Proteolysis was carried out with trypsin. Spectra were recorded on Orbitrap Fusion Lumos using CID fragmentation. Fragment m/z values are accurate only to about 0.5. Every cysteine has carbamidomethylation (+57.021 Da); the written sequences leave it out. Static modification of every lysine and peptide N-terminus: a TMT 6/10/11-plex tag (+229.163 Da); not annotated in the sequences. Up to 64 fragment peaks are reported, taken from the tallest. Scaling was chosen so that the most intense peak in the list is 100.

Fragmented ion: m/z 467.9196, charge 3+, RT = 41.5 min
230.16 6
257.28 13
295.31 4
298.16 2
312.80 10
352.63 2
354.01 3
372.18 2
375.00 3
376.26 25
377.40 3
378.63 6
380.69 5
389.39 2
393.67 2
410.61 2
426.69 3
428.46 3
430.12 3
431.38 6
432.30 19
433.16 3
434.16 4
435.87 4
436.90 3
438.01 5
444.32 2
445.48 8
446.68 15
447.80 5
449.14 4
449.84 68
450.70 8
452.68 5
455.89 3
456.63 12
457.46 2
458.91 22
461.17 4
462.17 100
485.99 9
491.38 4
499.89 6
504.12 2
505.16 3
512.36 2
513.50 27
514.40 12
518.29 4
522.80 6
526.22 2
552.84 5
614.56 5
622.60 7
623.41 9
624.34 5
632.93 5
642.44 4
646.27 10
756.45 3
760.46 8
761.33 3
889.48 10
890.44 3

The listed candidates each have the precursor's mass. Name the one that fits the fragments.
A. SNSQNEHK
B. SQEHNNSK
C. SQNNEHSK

The answer is A.

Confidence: 0.99
Peak labels: 257.28 y2^2+ | 376.26 y1 | 377.40 y1 isotope | 431.38 b2 | 445.48 b6^2+ | 462.17 parent-18^3+ | 513.50 y2 | 514.40 y2 isotope | 518.29 b3 | 642.44 y3 | 646.27 b4 | 756.45 y4 | 760.46 b5 | 761.33 b5 isotope | 889.48 b6 | 890.44 b6 isotope